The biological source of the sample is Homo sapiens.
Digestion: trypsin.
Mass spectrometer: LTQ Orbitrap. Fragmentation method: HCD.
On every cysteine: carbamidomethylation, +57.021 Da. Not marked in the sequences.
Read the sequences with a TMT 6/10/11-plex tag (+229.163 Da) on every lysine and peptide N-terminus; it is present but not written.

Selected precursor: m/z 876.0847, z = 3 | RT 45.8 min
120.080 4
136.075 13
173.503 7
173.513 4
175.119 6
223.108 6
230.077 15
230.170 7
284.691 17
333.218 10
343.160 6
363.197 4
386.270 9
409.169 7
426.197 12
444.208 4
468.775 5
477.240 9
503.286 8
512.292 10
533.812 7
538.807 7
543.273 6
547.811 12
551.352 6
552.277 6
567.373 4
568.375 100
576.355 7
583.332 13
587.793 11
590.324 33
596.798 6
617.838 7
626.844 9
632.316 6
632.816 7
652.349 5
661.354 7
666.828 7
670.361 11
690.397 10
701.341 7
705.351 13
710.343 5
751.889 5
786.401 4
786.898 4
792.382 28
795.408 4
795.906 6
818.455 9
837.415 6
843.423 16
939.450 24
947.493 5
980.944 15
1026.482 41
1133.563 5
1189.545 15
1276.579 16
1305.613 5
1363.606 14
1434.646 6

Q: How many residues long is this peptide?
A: Number of residues: 22.

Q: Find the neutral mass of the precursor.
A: In daltons, 2625.232, from (m/z − 1.00728) × 3.

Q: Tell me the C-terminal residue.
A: It is arginine (R).

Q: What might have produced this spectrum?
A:
1) RLS[Phospho]PPSSSAASSYSFSDLNSTR (0.99)

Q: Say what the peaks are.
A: 120.080 (imm F), 136.075 (imm Y), 175.119 (y1), 230.170 (cleaved tag), 284.691 (b3-H3PO4++), 333.218 (b4-H3PO4++), 343.160 (internal DLN), 363.197 (y3), 386.270 (b1), 409.169 (internal ASSY), 468.775 (b7-H3PO4++), 477.240 (y4), 512.292 (b8-H3PO4++), 547.811 (b9-H3PO4++), 552.277 (b8-H2O++), 568.375 (b3-H3PO4), 583.332 (b10-H3PO4++), 587.793 (b9-H2O++), 590.324 (y5), 596.798 (b9++), 626.844 (b11-H3PO4++), 632.316 (b10++), 632.816 (b10++ isotope), 666.828 (b11-H2O++), 670.361 (b12-H3PO4++), 705.351 (y6), 710.343 (b12-H2O++), 751.889 (b13-H3PO4++), 792.382 (y7), 795.408 (b14-H3PO4++), 795.906 (b14-H3PO4++ isotope), 843.423 (p-H3PO4+++), 939.450 (y8), 947.493 (b6), 980.944 (y19++), 1026.482 (y9), 1189.545 (y10), 1276.579 (y11), 1363.606 (y12), 1434.646 (y13)

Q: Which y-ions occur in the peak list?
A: y1, y3, y4, y5, y6, y7, y8, y9, y10, y11, y12, y13 and y19.

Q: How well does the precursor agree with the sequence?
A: We calculate m/z 876.0831, so the error is +1.8 ppm.

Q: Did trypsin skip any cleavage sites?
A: 1 missed, following R1.

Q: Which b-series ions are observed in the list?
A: b1, b6, b9 and b10.